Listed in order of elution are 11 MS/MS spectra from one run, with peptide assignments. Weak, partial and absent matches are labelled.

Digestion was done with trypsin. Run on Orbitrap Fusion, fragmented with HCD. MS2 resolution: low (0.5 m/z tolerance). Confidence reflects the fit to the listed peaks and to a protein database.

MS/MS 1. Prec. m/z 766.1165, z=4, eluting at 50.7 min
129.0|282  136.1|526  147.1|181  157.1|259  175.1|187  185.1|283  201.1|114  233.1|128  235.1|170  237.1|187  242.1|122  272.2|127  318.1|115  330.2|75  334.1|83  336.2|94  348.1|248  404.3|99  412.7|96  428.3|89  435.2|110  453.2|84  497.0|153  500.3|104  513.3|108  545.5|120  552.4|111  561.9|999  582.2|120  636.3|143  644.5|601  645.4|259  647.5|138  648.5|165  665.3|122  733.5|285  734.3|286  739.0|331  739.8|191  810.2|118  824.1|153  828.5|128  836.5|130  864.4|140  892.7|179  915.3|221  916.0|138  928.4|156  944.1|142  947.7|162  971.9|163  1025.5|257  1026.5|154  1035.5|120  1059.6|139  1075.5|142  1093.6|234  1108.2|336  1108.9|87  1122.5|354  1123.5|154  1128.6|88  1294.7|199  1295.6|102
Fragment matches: 147.1 y1 +K, 734.3 y7, 928.4 y9 +GH, 1025.5 y10 +P, 1122.5 y11 +P, 561.9 y11++, 1294.7 y13 +AT, 545.5 y16+++ +PEL, 1059.6 y20++, 1108.2 y21++ +P, 739.0 y21+++, 185.1 b2 +SP, 435.2 b4 +YS, 129.0 y1-H2O, 665.3 b6-H2O, 157.1 a2, 348.1 y3 or b3, 513.3 y10++ or y15+++, 136.1 immonium Y, 1026.5 y10 isotope, 1123.5 y11 isotope, 1295.6 y13 isotope
Rank 1: SPYSTFYPPYHSPELATPPGHGTLDNSK via the M+1 peak, probability 90%
Mods: none
Elemental formula: C140H198N34O44
Source protein: Neurogenic differentiation factor 6 (Neurod6, P48986)

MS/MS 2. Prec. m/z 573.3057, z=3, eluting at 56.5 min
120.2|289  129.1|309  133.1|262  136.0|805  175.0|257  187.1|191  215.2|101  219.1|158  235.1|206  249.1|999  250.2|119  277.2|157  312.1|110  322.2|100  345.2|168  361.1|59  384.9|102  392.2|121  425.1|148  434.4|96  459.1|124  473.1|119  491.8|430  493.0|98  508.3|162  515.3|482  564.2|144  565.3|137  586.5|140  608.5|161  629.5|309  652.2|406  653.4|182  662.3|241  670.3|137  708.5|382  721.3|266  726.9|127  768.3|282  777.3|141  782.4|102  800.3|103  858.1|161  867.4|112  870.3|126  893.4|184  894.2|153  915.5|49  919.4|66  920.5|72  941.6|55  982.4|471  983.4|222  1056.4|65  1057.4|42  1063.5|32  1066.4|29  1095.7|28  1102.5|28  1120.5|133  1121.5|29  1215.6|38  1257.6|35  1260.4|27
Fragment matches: 175.0 y1 +R, 345.2 y3 +GL, 515.3 y5 +GI, 662.3 y6 +F, 777.3 y7 +N(+0.98), 425.1 y8++ +A, 1063.5 y10 +TN, 1120.5 y11 +G, 1257.6 y12 +H, 629.5 y12++, 721.3 y14++ +AI, 277.2 b2 +LY, 870.3 b8, 941.6 b9 +A, 1056.4 b10 +N(+0.98), 1260.4 b12 +FG, 1102.5 y11-H2O, 249.1 a2, 120.2 immonium F, 136.0 immonium Y, 1057.4 b10 isotope, 1121.5 y11 isotope
Rank 1: LYAIHGTNAN(+0.98)FGIGLR, probability 99%
Mods: deamidation on N10
Elemental formula: C78H120N22O22

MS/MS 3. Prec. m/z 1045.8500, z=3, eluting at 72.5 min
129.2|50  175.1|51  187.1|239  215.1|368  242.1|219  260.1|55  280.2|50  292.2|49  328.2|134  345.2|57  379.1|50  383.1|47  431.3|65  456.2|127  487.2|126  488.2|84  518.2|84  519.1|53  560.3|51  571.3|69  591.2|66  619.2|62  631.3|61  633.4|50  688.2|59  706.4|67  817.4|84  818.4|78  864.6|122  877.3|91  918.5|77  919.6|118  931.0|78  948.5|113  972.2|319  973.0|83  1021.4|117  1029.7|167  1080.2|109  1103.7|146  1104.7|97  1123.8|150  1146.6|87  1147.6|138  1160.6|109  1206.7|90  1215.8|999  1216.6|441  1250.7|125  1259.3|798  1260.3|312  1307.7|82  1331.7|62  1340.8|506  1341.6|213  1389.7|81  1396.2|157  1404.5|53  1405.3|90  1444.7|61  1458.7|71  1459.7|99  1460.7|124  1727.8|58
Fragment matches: 175.1 y1 +R, 431.3 y4 +GKA, 560.3 y5 +E, 345.2 y6++ +E, 877.3 y8 +ST, 948.5 y9 +A, 1160.6 y11 +IV, 1307.7 y12 +F, 1444.7 y13 +H, 1727.8 y15 +PW, 864.6 y15++, 972.2 y17++ +SQ, 1029.7 y18++ +N(+0.98), 1080.2 y19++ +T, 1123.8 y20++ +S, 1215.8 y22++ +PS, 1259.3 y23++ +S, 1340.8 y24++ +Y, 1404.5 y25++ +Q, 215.1 b2 +TL, 328.2 b3 +L, 456.2 b4 +Q, 619.2 b5 +Y, 706.4 b6 +S, 919.6 y16-H2O++, 1206.7 y22-H2O++, 1331.7 y24-H2O++, 688.2 b6-H2O, 187.1 a2, 591.2 a5
Rank 1: TLLQYSPSSTN(+0.98)SQPWHFIVASTEEGKAR, probability 80% / TLLQYSPSSTNSQ(+0.98)PWHFIVASTEEGKAR, probability 15%
Too few site-determining ions to place the modification firmly.

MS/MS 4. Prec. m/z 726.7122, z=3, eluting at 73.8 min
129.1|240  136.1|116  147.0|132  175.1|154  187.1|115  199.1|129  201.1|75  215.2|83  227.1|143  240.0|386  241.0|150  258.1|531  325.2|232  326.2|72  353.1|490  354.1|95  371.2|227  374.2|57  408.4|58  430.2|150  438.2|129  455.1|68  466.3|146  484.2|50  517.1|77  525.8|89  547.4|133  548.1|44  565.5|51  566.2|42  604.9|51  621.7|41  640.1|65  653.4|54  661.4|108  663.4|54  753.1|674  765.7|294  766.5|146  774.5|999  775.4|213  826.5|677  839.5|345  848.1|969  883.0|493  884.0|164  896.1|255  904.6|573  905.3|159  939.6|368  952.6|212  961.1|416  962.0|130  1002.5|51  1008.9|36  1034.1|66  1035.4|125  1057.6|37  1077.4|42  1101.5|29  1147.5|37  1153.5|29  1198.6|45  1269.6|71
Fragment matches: 175.1 y1 +R, 430.2 y3 +RV, 408.4 y6++ +K(+43.01)VD, 547.4 y8++ +YD, 604.9 y9++ +D, 661.4 y10++ +I, 774.5 y12++ +PE, 848.1 y13++ +F, 904.6 y14++ +I, 961.1 y15++ +I, 258.1 b2 +EQ, 371.2 b3 +I, 484.2 b4 +I, 1002.5 b16++, 240.0 b2-H2O, 353.1 b3-H2O, 466.3 b4-H2O, 136.1 immonium Y, 354.1 b3-H2O isotope
Rank 1: EQIIFPEIDYDK(+43.01)VDRVR, probability 80% / other, probability 20%

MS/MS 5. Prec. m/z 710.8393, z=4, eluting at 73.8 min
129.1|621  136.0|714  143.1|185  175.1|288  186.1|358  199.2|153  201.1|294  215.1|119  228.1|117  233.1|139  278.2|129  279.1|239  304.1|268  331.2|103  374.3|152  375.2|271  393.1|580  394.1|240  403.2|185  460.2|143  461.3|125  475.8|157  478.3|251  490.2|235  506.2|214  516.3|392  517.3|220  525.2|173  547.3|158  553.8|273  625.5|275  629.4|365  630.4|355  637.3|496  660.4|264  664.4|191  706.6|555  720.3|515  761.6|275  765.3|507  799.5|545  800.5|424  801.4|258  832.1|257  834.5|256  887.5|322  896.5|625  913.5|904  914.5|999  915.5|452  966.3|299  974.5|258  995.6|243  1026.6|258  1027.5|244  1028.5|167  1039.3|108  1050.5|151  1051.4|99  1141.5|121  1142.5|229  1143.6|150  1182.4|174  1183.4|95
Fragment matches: 175.1 y1 +R, 375.2 y3 +VT, 490.2 y4 +D, 637.3 y5 +F, 765.3 y6 +Q, 475.8 y8++ +GK, 761.6 y13++, 553.8 y14+++ +H, 887.5 y15++ +D, 995.6 y17++ +N(+0.98)T, 720.3 b6, 966.3 b8 +MN(+0.98), 1182.4 b10 +TD, 660.4 b11++ +H, 832.1 b14++ +TLE, 896.5 b15++ +E, 974.5 b17++ +VG, 525.2 y9++ or b9-H2O++, 706.6 p-H2O++++, 1183.4 b10 isotope
Rank 1: MRFGIDMN(+0.98)TDHTLEEVGKQFDVTR, probability 95%
Mods: deamidation on N8
Elemental formula: C121H190N34O41S2

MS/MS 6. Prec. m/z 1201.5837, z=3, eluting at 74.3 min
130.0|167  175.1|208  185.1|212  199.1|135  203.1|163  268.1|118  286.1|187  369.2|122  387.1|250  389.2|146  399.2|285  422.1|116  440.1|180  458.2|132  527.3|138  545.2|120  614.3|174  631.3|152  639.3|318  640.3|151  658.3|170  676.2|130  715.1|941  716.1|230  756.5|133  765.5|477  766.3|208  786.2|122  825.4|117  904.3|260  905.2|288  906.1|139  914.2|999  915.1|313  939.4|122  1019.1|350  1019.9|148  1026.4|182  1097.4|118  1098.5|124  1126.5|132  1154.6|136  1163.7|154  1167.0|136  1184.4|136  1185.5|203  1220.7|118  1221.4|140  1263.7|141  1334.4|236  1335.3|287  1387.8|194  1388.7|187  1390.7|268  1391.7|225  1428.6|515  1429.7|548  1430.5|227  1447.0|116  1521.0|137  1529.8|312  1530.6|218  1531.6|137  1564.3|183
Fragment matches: 389.2 y3 +NKK, 639.3 y5 +SY, 825.4 y7 +AD, 939.4 y8 +N, 1026.4 y9 +S, 1097.4 y10 +A, 1184.4 y11 +S, 1428.6 y13 +PF, 715.1 y13++, 1529.8 y14 +T, 765.5 y14++, 914.2 y17++ +PTV, 1019.1 y19++ +PL, 1163.7 y22++ +SSD, 1220.7 y23++ +N, 1334.4 y25++ +NL, 1390.7 y26++ +I, 203.1 b2 +TT, 130.0 y1-NH3, 1154.6 y22-H2O++, 185.1 b2-H2O, 286.1 b3-H2O, 387.1 b4-H2O, 458.2 b5-H2O, 545.2 b6-H2O, 676.2 b7-H2O, 175.1 a2, 640.3 y5 isotope, 1429.7 y13 isotope, 1530.6 y14 isotope
Rank 1: TTTTASMQINLNSSDPLPTVTPFSASNADSYNKK via the M+1 peak, probability 85% / other, probability 15%
Mods: none
Elemental formula: C153H245N41O57S

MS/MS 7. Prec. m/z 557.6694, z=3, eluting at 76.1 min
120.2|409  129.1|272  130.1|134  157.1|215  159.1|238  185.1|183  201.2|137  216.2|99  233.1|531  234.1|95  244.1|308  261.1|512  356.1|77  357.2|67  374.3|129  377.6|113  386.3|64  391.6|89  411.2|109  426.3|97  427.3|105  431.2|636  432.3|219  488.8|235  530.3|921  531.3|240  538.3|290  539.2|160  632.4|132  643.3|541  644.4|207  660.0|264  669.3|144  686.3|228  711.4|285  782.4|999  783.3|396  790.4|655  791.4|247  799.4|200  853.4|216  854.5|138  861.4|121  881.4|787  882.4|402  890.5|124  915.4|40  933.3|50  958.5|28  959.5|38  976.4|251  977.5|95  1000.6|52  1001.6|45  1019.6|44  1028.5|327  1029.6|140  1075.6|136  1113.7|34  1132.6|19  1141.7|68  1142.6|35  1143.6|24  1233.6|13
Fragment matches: 261.1 y3 +GGK, 374.3 y4 +I, 431.2 y5 +G, 216.2 y5++, 530.3 y6 +V, 643.3 y7 +L, 790.4 y8 +F, 185.1 b2 +AI, 426.3 b4 +AK(+42.01), 711.4 b7 +DLG, 782.4 b8 +A, 391.6 b8++, 881.4 b9 +V, 1028.5 b10 +F, 1141.7 b11 +L, 244.1 y3-NH3, 157.1 a2, 120.2 immonium F, 432.3 y5 isotope, 531.3 y6 isotope, 644.4 y7 isotope, 783.3 b8 isotope, 791.4 y8 isotope, 882.4 b9 isotope, 1029.6 b10 isotope, 1142.6 b11 isotope
Rank 1: AIAK(+42.01)DLGAVFLVGIGGK, probability 75% / other, probability 25%

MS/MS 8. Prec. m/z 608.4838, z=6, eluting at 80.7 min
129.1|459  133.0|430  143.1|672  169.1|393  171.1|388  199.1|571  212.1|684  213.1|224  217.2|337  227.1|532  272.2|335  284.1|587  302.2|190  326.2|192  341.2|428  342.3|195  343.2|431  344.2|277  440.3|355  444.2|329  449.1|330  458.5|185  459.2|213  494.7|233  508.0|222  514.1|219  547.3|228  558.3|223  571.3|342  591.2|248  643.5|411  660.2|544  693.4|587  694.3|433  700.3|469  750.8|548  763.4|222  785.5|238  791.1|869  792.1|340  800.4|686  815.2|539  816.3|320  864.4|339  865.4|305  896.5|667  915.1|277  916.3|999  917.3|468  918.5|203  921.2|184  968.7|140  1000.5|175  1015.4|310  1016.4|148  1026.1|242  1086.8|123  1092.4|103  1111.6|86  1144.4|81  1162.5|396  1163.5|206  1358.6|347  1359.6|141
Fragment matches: 284.1 y2 +HK, 341.2 y3 +G, 440.3 y4 +V, 571.3 y5 +M, 700.3 y6 +E, 815.2 y7 +D, 916.3 y8 +T, 459.2 y8++, 1015.4 y9 +V, 1162.5 y10 +F, 1358.6 y12 +PV, 968.7 y17++, 915.1 y25+++, 302.2 b3 +STI, 449.1 b4 +F, 660.2 b6 +PN, 129.1 y1-H2O, 171.1 y3++ or b2-H2O, 1026.1 y18++ or b28+++, 816.3 y7 isotope, 917.3 y8 isotope, 1016.4 y9 isotope, 1163.5 y10 isotope
Rank 1: STIFPNMIGLTIAVHN(+0.98)GRQHVPVFVTDEMVGHK, probability 70% / STIFPNMIGLTIAVHNGR(+0.98)QHVPVFVTDEMVGHK, probability 20% / STIFPNMIGLTIAVHNGRQ(+0.98)HVPVFVTDEMVGHK, probability 5%
Too few site-determining ions to place the modification firmly.

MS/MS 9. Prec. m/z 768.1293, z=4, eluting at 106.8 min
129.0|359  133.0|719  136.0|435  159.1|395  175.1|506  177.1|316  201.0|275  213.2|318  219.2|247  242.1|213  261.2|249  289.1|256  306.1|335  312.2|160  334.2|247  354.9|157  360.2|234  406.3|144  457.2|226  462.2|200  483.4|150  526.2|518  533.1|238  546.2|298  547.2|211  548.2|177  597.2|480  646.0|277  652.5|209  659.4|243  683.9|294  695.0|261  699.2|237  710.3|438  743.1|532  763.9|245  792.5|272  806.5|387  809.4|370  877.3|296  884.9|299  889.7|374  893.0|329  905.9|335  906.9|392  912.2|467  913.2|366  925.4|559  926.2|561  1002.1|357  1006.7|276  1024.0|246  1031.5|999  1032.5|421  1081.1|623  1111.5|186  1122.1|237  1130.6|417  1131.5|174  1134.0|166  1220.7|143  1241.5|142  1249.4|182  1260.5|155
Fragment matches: 175.1 y1 +R, 526.2 y4 +GFM(+15.99), 597.2 y5 +A, 710.3 y6 +L, 809.4 y7 +V, 646.0 y12++, 906.9 y16++, 201.0 b2 +EA, 877.3 b7, 889.7 b14++, 925.4 b15++ +A, 1031.5 b17++ +PD, 1081.1 b18++ +V, 1130.6 b19++ +V, 136.0 immonium Y
Rank 1: EAYDRELIHEIDMYAPDVVVLAGFM(+15.99)R via the M+1 peak, probability 99%
Mods: oxidation on M25
Elemental formula: C137H210N34O42S2

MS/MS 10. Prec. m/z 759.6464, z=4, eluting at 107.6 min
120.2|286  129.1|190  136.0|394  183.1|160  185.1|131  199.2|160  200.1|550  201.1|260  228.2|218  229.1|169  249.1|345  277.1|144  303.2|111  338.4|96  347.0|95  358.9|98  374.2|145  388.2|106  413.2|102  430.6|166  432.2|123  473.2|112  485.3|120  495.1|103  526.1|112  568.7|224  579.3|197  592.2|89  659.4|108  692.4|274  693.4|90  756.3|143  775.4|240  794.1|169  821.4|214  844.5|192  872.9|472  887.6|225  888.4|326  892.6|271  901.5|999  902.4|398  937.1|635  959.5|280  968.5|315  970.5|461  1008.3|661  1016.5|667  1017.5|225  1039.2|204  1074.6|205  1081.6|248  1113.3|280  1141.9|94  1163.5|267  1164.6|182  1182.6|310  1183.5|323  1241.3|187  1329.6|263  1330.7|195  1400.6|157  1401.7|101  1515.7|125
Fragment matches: 303.2 y2 +RK, 432.2 y3 +E, 579.3 y4 +F, 692.4 y5 +L, 821.4 y6 +E, 968.5 y7 +F, 1081.6 y8 +L, 1182.6 y9 +T, 1329.6 y10 +F, 1400.6 y11 +A, 1515.7 y12 +D, 794.1 y13++ +A, 844.5 y14++ +T, 872.9 y15++ +G, 901.5 y16++ +G, 937.1 y17++ +A, 1039.2 y19++ +GF, 1074.6 y20++ +A, 277.1 b2 +LY, 775.4 b6, 388.2 b6++, 888.4 b7 +I, 959.5 b8 +A, 1016.5 b9 +G, 1163.5 b10 +F, 129.1 y1-H2O, 892.6 y16-H2O++, 374.2 b3-NH3, 249.1 a2, 136.0 immonium Y, 693.4 y5 isotope, 1017.5 b9 isotope, 1330.7 y10 isotope, 1401.7 y11 isotope
Rank 1: LYNDK(+42.01)VIAGFAGGTADAFTLFELFERK, probability 55% / other, probability 45%

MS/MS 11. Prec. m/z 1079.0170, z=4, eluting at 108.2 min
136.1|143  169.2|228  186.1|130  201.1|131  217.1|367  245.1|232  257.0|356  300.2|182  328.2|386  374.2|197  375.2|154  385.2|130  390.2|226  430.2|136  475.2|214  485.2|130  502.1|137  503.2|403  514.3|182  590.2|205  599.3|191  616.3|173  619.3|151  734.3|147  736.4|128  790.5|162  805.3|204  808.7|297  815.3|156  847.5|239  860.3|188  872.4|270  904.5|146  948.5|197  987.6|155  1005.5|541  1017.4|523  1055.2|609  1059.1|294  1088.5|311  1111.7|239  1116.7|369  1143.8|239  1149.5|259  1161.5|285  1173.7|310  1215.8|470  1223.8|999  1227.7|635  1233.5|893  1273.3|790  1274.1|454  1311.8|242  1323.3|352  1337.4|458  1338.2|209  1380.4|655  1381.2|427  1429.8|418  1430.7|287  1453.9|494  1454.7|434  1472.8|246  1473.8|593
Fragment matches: 619.3 y5, 734.3 y6 +D, 805.3 y7 +A, 904.5 y8 +V, 1017.4 y9 +L, 1088.5 y10 +A, 1453.9 y13 +HLD, 1059.1 y19++, 1116.7 y20++ +D, 1223.8 y22++ +TI, 1337.4 y24++ +NI, 1429.8 y26++ +GQ, 245.1 b2 +LM, 374.2 b3 +E, 503.2 b4 +E, 616.3 b5 +I, 1273.3 b23++, 1380.4 b38+++, 485.2 b4-H2O, 217.1 a2, 475.2 a4, 136.1 immonium Y
Rank 1: LMEEISYDASDLSGQNITIDADYVSKHLDALVADEDLSR via the M+1 peak, probability 85% / other, probability 15%
Mods: none
Elemental formula: C184H291N47O70S